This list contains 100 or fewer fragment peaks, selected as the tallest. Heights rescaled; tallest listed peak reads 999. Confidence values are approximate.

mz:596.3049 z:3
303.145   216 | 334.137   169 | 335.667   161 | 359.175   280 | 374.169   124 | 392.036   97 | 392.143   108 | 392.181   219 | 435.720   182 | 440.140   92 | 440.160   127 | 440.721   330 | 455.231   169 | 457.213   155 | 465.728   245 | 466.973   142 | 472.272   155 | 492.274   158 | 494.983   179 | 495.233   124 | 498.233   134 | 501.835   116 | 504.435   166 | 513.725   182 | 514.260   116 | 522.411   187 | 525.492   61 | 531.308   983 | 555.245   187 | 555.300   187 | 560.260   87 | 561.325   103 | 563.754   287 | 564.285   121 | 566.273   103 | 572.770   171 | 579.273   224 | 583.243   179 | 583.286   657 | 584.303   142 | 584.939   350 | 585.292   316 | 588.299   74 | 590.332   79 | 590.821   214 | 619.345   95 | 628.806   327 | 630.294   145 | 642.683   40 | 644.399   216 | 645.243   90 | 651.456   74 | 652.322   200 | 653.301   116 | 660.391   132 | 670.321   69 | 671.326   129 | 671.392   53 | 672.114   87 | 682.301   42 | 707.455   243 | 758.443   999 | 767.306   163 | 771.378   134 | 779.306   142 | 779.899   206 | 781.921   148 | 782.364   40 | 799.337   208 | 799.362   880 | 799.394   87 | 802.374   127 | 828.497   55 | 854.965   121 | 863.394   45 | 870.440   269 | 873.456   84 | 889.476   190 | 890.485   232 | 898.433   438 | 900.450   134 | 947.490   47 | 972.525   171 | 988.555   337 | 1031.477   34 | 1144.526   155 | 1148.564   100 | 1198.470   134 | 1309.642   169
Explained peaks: b7²⁺ = 335.667 | internal MNI = 359.175 | b9-H2O²⁺ = 440.721 | b5 = 455.231 | y5 = 531.308 | a6 = 555.300 | b11-NH3²⁺ = 563.754 | b6-NH3 = 566.273 | b6 = 583.286 | b12²⁺ = 628.806 | y6 = 644.399 | b7-H2O = 652.322 | b7-NH3 = 653.301 | b7 = 670.321 | y7 = 758.443 | b15²⁺ = 771.378 | b8 = 799.362 | a9 = 870.440 | y8 = 889.476 | b9 = 898.433 | y9 = 988.555
Matches:
  RSGPGQSEVMNIIGDVK - 90%
Modifications: none
Molecular formula: C74H127N23O26S
Calculated mass: 1785.9043 Da
Intensity explained: 44%
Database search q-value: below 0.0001
Organism: Caulobacter vibrioides
Observed mass: 1785.893 Da

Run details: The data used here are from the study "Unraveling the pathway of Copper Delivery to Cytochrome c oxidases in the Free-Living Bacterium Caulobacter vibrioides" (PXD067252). The sample comes from Caulobacter vibrioides NA1000. Sample details: strain: NA1000; material: whole cells. Peptides were generated by digestion with trypsin. Source instrument: timsTOF Pro.